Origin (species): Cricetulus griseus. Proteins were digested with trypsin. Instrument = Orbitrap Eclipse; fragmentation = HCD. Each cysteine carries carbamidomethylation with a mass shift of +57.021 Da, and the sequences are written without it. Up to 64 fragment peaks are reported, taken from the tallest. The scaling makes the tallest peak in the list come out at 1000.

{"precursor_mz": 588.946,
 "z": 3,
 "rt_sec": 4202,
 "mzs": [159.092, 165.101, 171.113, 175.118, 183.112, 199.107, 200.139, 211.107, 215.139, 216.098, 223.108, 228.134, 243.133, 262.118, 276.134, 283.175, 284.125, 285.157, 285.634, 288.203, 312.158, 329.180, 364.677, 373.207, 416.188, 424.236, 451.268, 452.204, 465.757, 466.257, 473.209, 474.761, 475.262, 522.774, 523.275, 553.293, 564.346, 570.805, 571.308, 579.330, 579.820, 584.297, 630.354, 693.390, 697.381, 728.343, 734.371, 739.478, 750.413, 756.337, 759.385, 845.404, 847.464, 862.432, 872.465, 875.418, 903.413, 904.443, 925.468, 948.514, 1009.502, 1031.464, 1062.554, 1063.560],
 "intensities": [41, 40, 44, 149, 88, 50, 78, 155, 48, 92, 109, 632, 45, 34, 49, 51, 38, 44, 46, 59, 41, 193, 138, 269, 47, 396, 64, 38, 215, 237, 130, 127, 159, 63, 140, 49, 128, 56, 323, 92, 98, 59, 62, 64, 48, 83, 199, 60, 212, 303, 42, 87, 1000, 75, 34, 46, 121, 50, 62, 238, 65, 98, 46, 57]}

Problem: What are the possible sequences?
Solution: SRGDGPWFQYPTPEK
Est. probability: 99%

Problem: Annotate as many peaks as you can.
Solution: 159.092 [immonium W], 285.634 [b6^2+], 373.207 [y3], 416.188 [b4], 452.204 [b8^2+], 473.209 [b5], 553.293 [y5-H2O], 571.308 [y5], 728.343 [a7], 734.371 [y6], 756.337 [b7], 845.404 [y7-NH3], 862.432 [y7], 875.418 [a8], 903.413 [b8], 1009.502 [y8], 1031.464 [b9]
Probably co-isolated: LNTPGELYIR, 2+, precursor 588.32. Ions: 175.118 [y1], 228.134 [b2], 288.203 [y2], 329.180 [b3], 451.268 [y3], 564.346 [y4], 693.390 [y5], 750.413 [y6], 847.464 [y7], 948.514 [y8], 1062.554 [y9]